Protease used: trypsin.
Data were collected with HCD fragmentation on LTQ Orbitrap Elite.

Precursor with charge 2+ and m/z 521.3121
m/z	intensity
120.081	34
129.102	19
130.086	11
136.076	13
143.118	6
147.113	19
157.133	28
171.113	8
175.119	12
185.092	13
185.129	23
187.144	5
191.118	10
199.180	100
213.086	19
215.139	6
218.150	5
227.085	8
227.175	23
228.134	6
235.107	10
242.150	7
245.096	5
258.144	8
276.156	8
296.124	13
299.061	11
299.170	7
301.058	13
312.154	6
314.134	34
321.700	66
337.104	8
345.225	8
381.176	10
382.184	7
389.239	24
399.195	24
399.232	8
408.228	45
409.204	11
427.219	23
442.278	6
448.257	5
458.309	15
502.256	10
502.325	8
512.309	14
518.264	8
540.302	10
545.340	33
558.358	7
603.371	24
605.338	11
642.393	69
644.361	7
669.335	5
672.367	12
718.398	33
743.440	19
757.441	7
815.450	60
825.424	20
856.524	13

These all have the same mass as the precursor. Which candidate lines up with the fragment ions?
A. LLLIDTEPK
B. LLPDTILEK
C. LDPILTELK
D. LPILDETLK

LLPDTILEK (B). Looking at matched b and y ions, we get 4 for A, 10 for B, 3 for C and 2 for D.

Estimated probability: 99%
Ions assigned: y1 +K at 147.113, y2 +E at 276.156, y3 +L at 389.239, y4 +I at 502.325, y5 +T at 603.371, y6 +D at 718.398, y7 +P at 815.450, y7^2+ at 408.228, b2 +LL at 227.175, b5 +PDT at 540.302, y1-H2O at 129.102, y1-NH3 at 130.086, y2-H2O at 258.144, a2 at 199.180, parent-H2O^2+ at 512.309, int(PDT-H2O) at 296.124, int(PDT) at 314.134, int(LPDT) at 427.219